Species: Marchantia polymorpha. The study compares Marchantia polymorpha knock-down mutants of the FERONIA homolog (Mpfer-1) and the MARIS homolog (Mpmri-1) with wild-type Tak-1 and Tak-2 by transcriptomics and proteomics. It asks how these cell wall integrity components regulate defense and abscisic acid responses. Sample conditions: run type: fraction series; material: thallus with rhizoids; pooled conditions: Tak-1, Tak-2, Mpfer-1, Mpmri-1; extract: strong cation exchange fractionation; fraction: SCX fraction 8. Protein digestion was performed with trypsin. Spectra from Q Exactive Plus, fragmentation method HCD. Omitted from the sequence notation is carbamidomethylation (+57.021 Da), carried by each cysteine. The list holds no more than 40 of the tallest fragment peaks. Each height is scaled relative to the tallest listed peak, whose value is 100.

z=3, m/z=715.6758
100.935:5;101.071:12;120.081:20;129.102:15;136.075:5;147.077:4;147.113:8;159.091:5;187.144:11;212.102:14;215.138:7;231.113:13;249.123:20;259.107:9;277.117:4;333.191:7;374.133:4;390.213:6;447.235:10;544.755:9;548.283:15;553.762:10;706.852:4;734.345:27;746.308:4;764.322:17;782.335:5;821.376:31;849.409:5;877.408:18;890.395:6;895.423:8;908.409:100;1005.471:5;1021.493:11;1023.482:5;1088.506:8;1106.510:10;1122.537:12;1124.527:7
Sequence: EFDDKFIQTISSGETGGWK
Match confidence: 99%
Modifications: none | Elemental formula: C96H141N23O33 | Monoisotopic mass: 2144.0062 Da | Precursor mass error: -0.3 ppm | Intensity explained: 86% | Cleavages seen: 13 of 18 | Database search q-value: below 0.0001 | Organism: Marchantia polymorpha
Fragment annotation:
100.935:5 = ?;101.071:12 = imm(Q);120.081:20 = imm(F);129.102:15 = y1-H2O+;136.075:5 = ?;147.077:4 = ?;147.113:8 = y1+;159.091:5 = imm(W);187.144:11 = int. TI-CO;212.102:14 = ?;215.138:7 = int. TI;231.113:13 = ?;249.123:20 = a2+;259.107:9 = b2-H2O+;277.117:4 = b2+;333.191:7 = y2+;374.133:4 = b3-H2O+;390.213:6 = y3+;447.235:10 = y4+;544.755:9 = ?;548.283:15 = y5+;553.762:10 = b9-H2O++;706.852:4 = ?;734.345:27 = y7+;746.308:4 = ?;764.322:17 = b6-H2O+;782.335:5 = b6+;821.376:31 = y8+;849.409:5 = ?;877.408:18 = b7-H2O+;890.395:6 = y9-H2O+;895.423:8 = b7+;908.409:100 = y9+;1005.471:5 = b8-H2O+;1021.493:11 = y10+;1023.482:5 = b8+;1088.506:8 = ?;1106.510:10 = b9-H2O+;1122.537:12 = y11+;1124.527:7 = b9+